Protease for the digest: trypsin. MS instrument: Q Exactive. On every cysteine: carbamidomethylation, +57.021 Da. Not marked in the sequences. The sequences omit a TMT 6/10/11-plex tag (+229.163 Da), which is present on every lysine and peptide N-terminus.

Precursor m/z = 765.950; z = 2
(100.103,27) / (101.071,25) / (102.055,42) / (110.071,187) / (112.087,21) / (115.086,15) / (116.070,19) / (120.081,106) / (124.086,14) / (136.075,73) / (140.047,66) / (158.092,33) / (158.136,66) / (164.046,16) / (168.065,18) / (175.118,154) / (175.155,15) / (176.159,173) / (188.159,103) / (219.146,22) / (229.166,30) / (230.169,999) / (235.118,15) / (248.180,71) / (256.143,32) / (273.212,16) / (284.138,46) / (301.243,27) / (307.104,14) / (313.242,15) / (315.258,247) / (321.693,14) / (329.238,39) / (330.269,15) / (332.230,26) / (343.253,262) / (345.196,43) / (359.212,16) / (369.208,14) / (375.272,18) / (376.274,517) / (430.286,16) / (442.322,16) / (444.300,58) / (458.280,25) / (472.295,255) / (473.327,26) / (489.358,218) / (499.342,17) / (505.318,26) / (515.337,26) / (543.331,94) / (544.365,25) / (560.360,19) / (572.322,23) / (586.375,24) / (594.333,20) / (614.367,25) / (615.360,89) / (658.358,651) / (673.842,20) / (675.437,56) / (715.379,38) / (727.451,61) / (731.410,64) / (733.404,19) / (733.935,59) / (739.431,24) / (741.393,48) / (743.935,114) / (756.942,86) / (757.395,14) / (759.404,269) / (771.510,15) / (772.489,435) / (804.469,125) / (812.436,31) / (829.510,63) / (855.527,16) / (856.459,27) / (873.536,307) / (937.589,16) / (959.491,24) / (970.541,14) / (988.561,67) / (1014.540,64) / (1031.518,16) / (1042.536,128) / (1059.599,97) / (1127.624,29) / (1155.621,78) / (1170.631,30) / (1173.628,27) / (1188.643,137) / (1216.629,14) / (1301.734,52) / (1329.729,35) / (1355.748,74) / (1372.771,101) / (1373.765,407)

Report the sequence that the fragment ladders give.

The precursor at m/z 765.950, charge 2+, has a neutral mass of 1529.885 Da.

y-ion series, C-terminus onward, starting at 19.018 (water plus a proton):
y1 376.274: +357.256 = K(+229.16)
y2 489.358: +113.084 = L/I
y3 675.437: +186.079 = W
y4 772.489: +97.052 = P
y5 873.536: +101.047 = T
y6 988.561: +115.025 = D
y7 1059.599: +71.038 = A
y8 1188.643: +129.044 = E
Going from the last y ion to the whole peptide (MH+): 342.25 = L/I with the terminal +229.16

Series: b; read from: N-terminus; start: a proton (1.007):
b1 343.253: +342.246 = L/I with the terminal +229.16
b2 472.295: +129.042 = E
b3 543.331: +71.036 = A
b4 658.358: +115.027 = D
b5 759.404: +101.046 = T
b6 856.459: +97.055 = P
b7 1042.536: +186.077 = W
b8 1155.621: +113.085 = L/I
Subtracting water and the last b ion from MH+: 357.26 = K(+229.16)

Answer: the peptide is IEADTPWLK, with calculated mass 1529.886 Da. The masses do not tell L from I, so that choice is not read from the ladders.

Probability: 99%
Marked peaks:
imm. E	102.06
intact tag	230.17
internal PW-CO	256.14
internal PW	284.14
a1	315.26
b1	343.25
y1	376.27
a2	444.30
b2	472.30
y2	489.36
a3	515.34
b3	543.33
b4	658.36
y3	675.44
a5	731.41
b5-H2O	741.39
p-H2O 2+	756.94
b5	759.40
y4	772.49
y5-H2O	855.53
b6	856.46
y5	873.54
y6	988.56
a7	1014.54
b7	1042.54
y7	1059.60
a8	1127.62
b8	1155.62
y8-H2O	1170.63
y8	1188.64